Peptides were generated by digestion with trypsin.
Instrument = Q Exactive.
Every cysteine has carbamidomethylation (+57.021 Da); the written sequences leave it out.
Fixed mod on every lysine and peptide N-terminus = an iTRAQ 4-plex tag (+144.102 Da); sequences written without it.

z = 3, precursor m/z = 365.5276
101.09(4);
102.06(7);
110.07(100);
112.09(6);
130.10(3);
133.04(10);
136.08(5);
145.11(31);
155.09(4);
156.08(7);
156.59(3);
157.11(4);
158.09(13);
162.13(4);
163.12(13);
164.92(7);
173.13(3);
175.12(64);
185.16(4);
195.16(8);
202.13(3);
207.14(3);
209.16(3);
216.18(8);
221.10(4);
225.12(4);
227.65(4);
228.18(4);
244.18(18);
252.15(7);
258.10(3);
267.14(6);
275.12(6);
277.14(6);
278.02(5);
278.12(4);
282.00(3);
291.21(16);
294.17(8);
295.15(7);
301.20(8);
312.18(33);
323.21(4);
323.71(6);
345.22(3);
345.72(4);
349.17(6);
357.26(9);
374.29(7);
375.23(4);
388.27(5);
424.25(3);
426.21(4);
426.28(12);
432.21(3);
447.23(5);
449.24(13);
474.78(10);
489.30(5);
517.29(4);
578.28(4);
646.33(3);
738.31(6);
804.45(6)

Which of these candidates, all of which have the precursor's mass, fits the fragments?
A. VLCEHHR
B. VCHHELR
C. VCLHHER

A, that is, VLCEHHR. The counts of b and y ions that match are 11 for A, 2 for B and 4 for C.

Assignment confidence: firm, 99%
Matched peaks: 102.06 imm(E), 110.07 imm(H), 112.09 imm(R-NH3), 133.04 imm(C(cam)), 145.11 intact tag, 156.59 y2²⁺, 157.11 y1-H2O, 158.09 y1-NH3, 175.12 y1, 216.18 a1, 225.12 y3²⁺, 244.18 b1, 275.12 internal HH, 294.17 y2-H2O, 295.15 y2-NH3, 312.18 y2, 357.26 b2, 432.21 y3-NH3, 449.24 y3, 489.30 a3, 517.29 b3, 578.28 y4, 646.33 b4, 738.31 y5